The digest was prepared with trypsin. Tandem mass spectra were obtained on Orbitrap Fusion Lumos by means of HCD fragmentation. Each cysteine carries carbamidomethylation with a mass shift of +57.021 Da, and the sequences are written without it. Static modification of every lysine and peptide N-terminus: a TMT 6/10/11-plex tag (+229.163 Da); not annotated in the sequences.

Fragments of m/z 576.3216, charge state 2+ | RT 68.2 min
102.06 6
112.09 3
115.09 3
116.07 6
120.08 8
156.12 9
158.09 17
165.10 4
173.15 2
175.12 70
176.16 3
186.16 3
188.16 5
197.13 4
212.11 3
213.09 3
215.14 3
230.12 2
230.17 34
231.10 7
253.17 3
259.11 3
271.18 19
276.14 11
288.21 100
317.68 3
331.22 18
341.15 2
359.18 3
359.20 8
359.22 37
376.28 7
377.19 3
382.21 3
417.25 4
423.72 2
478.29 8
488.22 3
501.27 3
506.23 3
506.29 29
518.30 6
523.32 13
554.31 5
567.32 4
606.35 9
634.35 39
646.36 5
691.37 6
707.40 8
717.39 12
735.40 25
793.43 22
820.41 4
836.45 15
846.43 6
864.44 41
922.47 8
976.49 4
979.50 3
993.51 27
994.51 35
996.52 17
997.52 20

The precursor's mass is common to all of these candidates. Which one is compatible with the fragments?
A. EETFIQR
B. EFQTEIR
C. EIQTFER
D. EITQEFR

Which one? B, EFQTEIR.

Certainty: 0.99
Peak annotations: y1 at 175.12, y2 at 288.21, y3 at 417.25, y4 at 518.30, y5 at 646.36, y6 at 793.43, b1 at 359.22, b2 at 506.29, b3 at 634.35, b4 at 735.40, b5 at 864.44, y1-NH3 at 158.09, y2-NH3 at 271.18, y4-NH3 at 501.27, b4-H2O at 717.39, b5-H2O at 846.43, a1 at 331.22, a2 at 478.29, a3 at 606.35, a4 at 707.40, a5 at 836.45, prec-H2O(2+) at 567.32, int QT-H2O at 212.11, int TE-H2O at 213.09, int QT at 230.12, int TE at 231.10, int FQ at 276.14, int FQT-H2O at 359.18, int FQT at 377.19, int FQTE at 506.23, immonium E at 102.06, immonium R-NH3 at 112.09, immonium F at 120.08, intact tag at 230.17